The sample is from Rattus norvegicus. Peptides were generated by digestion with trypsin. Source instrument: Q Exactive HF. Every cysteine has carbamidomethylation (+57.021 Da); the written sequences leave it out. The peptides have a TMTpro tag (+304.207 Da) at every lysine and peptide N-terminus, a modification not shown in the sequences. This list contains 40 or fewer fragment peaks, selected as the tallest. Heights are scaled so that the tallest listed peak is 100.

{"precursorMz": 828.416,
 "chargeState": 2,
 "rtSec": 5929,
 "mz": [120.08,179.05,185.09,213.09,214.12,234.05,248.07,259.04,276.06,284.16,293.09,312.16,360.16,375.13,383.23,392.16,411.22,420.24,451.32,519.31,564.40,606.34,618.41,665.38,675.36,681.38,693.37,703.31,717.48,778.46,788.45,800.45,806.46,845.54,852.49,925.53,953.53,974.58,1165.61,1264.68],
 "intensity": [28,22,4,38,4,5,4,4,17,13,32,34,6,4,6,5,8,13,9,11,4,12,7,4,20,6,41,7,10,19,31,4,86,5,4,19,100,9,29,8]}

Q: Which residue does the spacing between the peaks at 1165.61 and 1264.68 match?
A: gap=99.07; residue=valine (V); residue mass=99.07

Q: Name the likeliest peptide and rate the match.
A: DVSSLFPDVVNC
Certainty: 99%

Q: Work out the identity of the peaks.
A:
mz,ion
120.08,immonium F
179.05,y1
185.09,PD-CO internal
213.09,PD internal
214.12,VN internal
276.06,y2-NH3
293.09,y2
312.16,PDV internal
360.16,FPD internal
375.13,y3-NH3
392.16,y3
411.22,PDVV internal
420.24,b1
519.31,b2
606.34,b3
665.38,a4
675.36,b4-H2O
693.37,b4
703.31,y6
778.46,a5
788.45,b5-H2O
806.46,b5
925.53,a6
953.53,b6
1165.61,b8
1264.68,b9

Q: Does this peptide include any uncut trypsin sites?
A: No.

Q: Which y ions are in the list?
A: y1, y2, y3 and y6.